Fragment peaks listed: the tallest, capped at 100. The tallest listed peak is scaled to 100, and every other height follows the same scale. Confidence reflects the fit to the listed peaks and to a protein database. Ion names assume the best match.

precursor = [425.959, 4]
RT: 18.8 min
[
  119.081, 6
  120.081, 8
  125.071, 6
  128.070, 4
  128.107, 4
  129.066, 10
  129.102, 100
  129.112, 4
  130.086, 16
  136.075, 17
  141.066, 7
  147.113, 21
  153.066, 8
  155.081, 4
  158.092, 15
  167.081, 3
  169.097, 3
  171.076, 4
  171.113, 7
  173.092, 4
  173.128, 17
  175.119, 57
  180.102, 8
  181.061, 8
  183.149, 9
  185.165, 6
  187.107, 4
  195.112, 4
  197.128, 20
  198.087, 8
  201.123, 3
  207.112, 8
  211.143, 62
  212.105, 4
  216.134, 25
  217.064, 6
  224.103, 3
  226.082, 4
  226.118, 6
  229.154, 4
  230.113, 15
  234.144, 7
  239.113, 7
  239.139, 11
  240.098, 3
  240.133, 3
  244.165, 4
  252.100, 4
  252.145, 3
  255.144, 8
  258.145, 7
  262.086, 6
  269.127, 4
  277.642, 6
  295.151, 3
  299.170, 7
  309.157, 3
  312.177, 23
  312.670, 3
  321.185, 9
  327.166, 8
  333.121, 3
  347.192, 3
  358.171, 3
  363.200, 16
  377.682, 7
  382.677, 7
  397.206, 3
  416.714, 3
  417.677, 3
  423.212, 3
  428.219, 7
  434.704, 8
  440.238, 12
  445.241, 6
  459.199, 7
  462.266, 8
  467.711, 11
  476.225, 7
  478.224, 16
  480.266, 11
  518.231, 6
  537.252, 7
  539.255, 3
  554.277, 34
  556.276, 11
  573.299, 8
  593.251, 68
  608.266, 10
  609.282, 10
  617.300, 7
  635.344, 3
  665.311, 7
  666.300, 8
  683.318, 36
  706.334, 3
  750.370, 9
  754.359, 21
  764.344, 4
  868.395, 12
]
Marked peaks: 175.119 [y1 +R] | 312.177 [y2 +H] | 440.238 [y3 +Q] | 554.277 [y4 +N] | 277.642 [y4²⁺] | 683.318 [y5 +E] | 754.359 [y6 +A] | 377.682 [y6²⁺] | 868.395 [y7 +N] | 434.704 [y7²⁺] | 216.134 [b2 +SK] | 445.241 [b4 +TQ] | 573.299 [b5 +Q] | 158.092 [y1-NH3] | 295.151 [y2-NH3] | 423.212 [y3-NH3] | 212.105 [y3-NH3²⁺] | 537.252 [y4-NH3] | 269.127 [y4-NH3²⁺] | 665.311 [y5-H2O] | 666.300 [y5-NH3] | 299.170 [b3-H2O] | 556.276 [b5-NH3] | 333.121 [M[+15.9949]NA internal] | 358.171 [TQQ internal] | 129.112 [immonium R]
Assignment: SKTQQIM[+15.9949]NAENQHR, 0.99
Modifications: oxidation on M7 | Calculated monoisotopic mass: 1699.8060 Da | Explained intensity: 31% | Bonds covered: 10 of 13 | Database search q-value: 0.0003 | Source protein: Cell division control protein 24 (CDC24, P11433) | Organism: Saccharomyces cerevisiae | Neutral mass: 1699.807 Da | Residues whose order the peaks leave open: S1-K2, T3-Q4, I6-M7

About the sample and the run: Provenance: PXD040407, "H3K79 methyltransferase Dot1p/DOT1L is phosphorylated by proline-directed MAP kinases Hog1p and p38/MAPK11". Sample organism: Saccharomyces cerevisiae. Conditions of this sample: material: purified Dot1p protein (gel band). Digest: trypsin. The mass spectrometer was Q Exactive HF.